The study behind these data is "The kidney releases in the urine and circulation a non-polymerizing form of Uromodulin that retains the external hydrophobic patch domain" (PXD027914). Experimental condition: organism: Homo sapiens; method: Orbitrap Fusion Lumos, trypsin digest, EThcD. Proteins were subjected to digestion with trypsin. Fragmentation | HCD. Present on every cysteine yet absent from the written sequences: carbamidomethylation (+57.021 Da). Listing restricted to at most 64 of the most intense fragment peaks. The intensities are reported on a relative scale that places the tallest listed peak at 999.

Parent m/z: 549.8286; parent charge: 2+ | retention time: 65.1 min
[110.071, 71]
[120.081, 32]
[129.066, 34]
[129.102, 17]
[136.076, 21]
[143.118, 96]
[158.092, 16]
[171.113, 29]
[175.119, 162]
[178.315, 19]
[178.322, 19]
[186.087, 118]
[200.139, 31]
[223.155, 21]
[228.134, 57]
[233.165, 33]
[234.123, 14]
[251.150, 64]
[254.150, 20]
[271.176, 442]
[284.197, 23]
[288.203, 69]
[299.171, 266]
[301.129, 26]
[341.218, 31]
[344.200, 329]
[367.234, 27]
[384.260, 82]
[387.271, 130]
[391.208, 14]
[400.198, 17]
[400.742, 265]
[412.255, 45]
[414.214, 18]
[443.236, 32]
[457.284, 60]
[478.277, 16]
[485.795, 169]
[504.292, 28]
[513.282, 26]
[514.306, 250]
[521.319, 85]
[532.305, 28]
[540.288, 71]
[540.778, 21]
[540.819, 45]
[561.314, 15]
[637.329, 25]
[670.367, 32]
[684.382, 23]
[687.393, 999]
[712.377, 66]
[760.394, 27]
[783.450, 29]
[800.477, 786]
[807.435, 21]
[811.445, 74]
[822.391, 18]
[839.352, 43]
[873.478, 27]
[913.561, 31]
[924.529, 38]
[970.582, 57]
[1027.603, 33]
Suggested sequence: AGGILHYVLR
Certainty: high
Explained intensity: 88%
Bond coverage: 8 of 9
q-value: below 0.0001
Measured neutral mass: 1097.643 Da
Order taken from the database: H6-Y7
Peak labels:
- imm(H), 110.071
- b_2, 129.066
- imm(Y), 136.076
- internal GI-CO, 143.118
- a_3, 158.092
- internal GI, 171.113
- y_1, 175.119
- b_3, 186.087
- internal LH-CO, 223.155
- internal GGI, 228.134
- internal LH, 251.150
- y_2-NH3, 271.176
- internal GIL, 284.197
- y_2, 288.203
- b_4, 299.171
- internal HY, 301.129
- internal GGIL, 341.218
- y_5^2, 344.200
- a_5, 384.260
- y_3, 387.271
- internal HYV, 400.198
- y_6^2, 400.742
- b_5, 412.255
- internal LHY, 414.214
- y_7^2, 457.284
- y_8^2, 485.795
- internal LHYV, 513.282
- y_9^2, 514.306
- parent-H2O^2, 540.819
- y_5-NH3, 670.367
- a_7, 684.382
- y_5, 687.393
- b_7, 712.377
- y_6-NH3, 783.450
- y_6, 800.477
- b_8, 811.445
- y_7, 913.561
- b_9, 924.529
- y_8, 970.582
- y_9, 1027.603